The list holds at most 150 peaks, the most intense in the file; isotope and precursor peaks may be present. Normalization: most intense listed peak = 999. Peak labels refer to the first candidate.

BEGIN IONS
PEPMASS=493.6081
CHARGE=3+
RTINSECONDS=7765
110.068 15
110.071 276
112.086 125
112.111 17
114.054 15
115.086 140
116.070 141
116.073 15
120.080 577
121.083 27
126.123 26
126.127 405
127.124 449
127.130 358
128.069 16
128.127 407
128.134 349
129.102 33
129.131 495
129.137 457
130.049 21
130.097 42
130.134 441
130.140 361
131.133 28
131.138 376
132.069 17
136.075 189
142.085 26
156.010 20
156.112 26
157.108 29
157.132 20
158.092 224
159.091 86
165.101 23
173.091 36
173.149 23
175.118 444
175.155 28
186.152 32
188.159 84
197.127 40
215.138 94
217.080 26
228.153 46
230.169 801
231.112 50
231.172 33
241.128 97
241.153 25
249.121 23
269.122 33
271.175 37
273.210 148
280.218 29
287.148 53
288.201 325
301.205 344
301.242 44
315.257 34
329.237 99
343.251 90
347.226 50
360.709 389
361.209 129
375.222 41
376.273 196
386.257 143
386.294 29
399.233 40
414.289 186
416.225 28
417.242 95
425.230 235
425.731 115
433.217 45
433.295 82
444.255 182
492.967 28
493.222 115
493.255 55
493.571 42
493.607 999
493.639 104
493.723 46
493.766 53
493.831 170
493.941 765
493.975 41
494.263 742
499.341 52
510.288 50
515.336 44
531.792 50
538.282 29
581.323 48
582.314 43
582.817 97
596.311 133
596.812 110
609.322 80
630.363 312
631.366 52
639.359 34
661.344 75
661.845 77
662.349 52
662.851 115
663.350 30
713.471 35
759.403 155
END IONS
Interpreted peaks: 175.118 y1 +R | 288.201 y2 +L | 417.242 y3 +E | 360.709 y5^2 +FR | 425.230 y6^2 +E | 301.205 b1 +[TMT6plex]-A | 414.289 b2 +L | 515.336 b3 +T | 630.363 b4 +D | 759.403 b5 +E | 531.792 b7^2 +FR | 596.311 b8^2 +E | 157.108 y1-H2O | 158.092 y1-NH3 | 271.175 y2-NH3 | 399.233 y3-H2O | 416.225 y6-H2O^2 | 273.210 a1 | 386.294 a2 | 493.607 p^3 | 197.127 int LT-H2O | 215.138 int LT | 217.080 int TD | 433.217 int EFR | 112.086 imm(R-NH3) | 120.080 imm(F) | 230.169 whole tag | 126.123 reporter ion | 126.127 reporter ion | 127.124 reporter ion | 127.130 reporter ion | 128.127 reporter ion | 128.134 reporter ion | 129.131 reporter ion | 129.137 reporter ion | 130.134 reporter ion | 130.140 reporter ion | 131.133 reporter ion | 131.138 reporter ion | 121.083 imm(F) 13C | 231.172 whole tag 13C | 361.209 y5^2 13C | 425.731 y6^2 13C | 596.812 b8^2 13C | 631.366 b4 13C
Possible peptides: {"[TMT6plex]-ALTDEFRELR": "99%"}
Modified residues: a TMT 6/10/11-plex tag on the N-terminus
Theoretical neutral mass: 1477.8092 Da
Explained intensity: 65%
Backbone bonds with an ion: 8 of 9
Neutral mass: 1477.802 Da

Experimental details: Species in the dataset: Mus musculus and Rattus norvegicus. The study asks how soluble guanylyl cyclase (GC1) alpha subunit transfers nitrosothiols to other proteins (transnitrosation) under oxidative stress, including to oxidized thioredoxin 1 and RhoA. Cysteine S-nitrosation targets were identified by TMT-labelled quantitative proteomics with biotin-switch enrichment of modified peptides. Protein cleavage by trypsin. Source instrument: Q Exactive HF.